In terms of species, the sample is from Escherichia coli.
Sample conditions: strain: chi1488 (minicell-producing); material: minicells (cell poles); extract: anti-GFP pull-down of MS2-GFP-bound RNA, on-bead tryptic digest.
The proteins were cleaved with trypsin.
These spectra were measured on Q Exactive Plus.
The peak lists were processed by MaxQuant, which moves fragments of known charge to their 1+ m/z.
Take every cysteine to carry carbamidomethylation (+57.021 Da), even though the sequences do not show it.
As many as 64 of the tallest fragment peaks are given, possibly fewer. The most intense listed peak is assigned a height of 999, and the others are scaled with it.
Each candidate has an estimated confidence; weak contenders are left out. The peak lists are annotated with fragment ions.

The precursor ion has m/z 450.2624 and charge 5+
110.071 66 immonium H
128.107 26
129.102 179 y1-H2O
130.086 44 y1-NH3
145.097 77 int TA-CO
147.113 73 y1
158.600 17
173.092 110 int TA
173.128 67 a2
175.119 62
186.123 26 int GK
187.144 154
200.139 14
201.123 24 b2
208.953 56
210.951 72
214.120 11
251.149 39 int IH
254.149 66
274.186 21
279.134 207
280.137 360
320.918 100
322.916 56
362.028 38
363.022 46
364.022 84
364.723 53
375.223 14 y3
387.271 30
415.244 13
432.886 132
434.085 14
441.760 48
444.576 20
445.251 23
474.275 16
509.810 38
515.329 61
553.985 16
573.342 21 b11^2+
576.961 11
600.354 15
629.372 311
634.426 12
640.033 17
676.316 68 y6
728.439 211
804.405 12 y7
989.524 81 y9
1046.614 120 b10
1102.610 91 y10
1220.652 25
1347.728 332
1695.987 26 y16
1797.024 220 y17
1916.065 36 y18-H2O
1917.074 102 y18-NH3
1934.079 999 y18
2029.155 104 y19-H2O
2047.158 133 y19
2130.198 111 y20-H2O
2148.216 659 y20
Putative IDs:
  VTIHTARPGIVIGKKGEDVEK (confidence 99%)
PTMs: none | Chemical formula: C99H171N29O30 | Monoisotopic mass: 2246.2747 Da | Precursor error: +0.4 ppm | Share of listed intensity explained: 56% | Precursor neutral mass: 2246.276 Da | Residues whose order the peaks leave open: A6-I10, G13-K14, G16-D18, V19-E20